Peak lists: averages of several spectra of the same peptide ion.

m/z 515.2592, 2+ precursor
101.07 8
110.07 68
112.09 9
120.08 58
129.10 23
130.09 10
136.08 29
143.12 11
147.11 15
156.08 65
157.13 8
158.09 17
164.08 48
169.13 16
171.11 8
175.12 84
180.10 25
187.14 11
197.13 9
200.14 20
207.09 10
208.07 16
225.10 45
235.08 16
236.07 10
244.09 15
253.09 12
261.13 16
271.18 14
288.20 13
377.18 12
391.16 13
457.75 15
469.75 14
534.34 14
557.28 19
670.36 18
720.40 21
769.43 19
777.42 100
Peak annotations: 175.12 y1+ +R, 288.20 y2+ +L, 534.34 y4+ +FV, 720.40 y6+ +GE, 777.42 y7+ +G, 457.75 y8++ +H, 253.09 b2+ +N(+0.98)H, 158.09 y1-NH3+, 271.18 y2-NH3+, 235.08 b2-H2O+, 236.07 b2-NH3+, 225.10 a2+, 244.09 internal-GGE, 391.16 internal-GGEF, 110.07 imm H, 112.09 imm R-NH3, 120.08 imm F
Best hit: N(+0.98)HGGEFVLR 99%
Theoretical neutral mass: 1028.5039 Da
Bond coverage: 6 of 8
Protein: Glutamate--tRNA ligase (gltX, P04805)

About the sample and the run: The origin of the sample is Escherichia coli. Fragment ions were generated by HCD.